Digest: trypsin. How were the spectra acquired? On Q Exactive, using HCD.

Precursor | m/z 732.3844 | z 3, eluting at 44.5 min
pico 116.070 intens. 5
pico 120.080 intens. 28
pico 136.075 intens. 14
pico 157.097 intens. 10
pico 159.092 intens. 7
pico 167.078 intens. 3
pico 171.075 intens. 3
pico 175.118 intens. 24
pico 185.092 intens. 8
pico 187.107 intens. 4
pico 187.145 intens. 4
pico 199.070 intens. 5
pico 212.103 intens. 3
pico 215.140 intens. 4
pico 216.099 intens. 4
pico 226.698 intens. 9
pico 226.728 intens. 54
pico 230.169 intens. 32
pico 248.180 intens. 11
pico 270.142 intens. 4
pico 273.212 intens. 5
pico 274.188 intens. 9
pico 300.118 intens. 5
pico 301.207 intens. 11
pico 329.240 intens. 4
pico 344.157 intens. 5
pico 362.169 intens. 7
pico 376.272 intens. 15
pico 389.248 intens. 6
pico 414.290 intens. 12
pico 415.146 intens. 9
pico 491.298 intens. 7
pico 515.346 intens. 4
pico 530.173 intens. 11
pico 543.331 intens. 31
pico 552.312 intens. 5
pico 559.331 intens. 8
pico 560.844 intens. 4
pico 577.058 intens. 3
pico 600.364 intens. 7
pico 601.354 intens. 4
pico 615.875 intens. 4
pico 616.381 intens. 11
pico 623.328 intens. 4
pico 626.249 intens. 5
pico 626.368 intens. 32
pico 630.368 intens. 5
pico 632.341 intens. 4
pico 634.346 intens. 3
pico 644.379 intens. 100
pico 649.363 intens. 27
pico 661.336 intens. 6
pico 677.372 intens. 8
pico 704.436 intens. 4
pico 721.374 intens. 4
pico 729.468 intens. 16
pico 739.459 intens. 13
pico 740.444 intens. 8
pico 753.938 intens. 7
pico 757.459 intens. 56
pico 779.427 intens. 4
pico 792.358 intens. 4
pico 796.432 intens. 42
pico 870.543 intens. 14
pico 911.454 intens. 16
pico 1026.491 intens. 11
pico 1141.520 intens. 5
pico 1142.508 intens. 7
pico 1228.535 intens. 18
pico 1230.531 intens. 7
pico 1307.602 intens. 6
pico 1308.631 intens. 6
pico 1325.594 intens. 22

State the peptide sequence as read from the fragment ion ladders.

The precursor is at m/z 732.3844, its charge is 3+, and its neutral mass is 2194.131 Da.

We read the y series from the C-terminus, starting from water plus a proton (19.018):
y1 175.118: +156.100 = R
y3 389.248: +214.130 = possibly L/I + T (order not shown)
y4 552.312: +163.064 = Y
y5 649.363: +97.051 = P
y6 796.432: +147.069 = F
y7 911.454: +115.022 = D
y8 1026.491: +115.037 = D
y9 1141.520: +115.029 = D
y10 1228.535: +87.015 = S
y11 1325.594: +97.059 = P
Difference between MH+ and the last y ion: 869.54 = an unresolved gap

For the b series, read from the N-terminus and start from a proton (1.007):
b1 301.207: +300.200 = A with the terminal +229.16
b2 414.290: +113.083 = L/I
b3 543.331: +129.041 = E
b4 644.379: +101.048 = T
b5 757.459: +113.080 = L/I
b6 870.543: +113.084 = L/I

So far the sequence reads [+229.1629]-ALETLLPSDDDFPY[gap 214.130]R, with masses in place of the unread parts. L stands for leucine or isoleucine, which have the same mass.

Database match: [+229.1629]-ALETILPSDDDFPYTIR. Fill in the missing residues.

214.130: TI, 214.132 by calculation
The peptide's calculated mass is 2194.136 Da.

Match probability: 0.99
What each peak is: 120.080 immonium F | 136.075 immonium Y | 157.097 int. PS-CO | 167.078 int. PS-H2O | 175.118 y1+ | 185.092 int. PS | 187.145 int. TI-CO | 215.140 int. TI | 230.169 intact tag | 273.212 a1+ | 300.118 int. PSD | 301.207 b1+ | 344.157 int. PYT-H2O | 362.169 int. PYT | 389.248 y3+ | 414.290 b2+ | 415.146 int. PSDD | 530.173 int. PSDDD | 543.331 b3+ | 552.312 y4+ | 616.381 a4+ | 626.368 b4-H2O+ | 632.341 y5-NH3+ | 644.379 b4+ | 649.363 y5+ | 729.468 a5+ | 739.459 b5-H2O+ | 757.459 b5+ | 796.432 y6+ | 870.543 b6+ | 911.454 y7+ | 1026.491 y8+ | 1141.520 y9+ | 1142.508 y9+ isotope | 1228.535 y10+ | 1325.594 y11+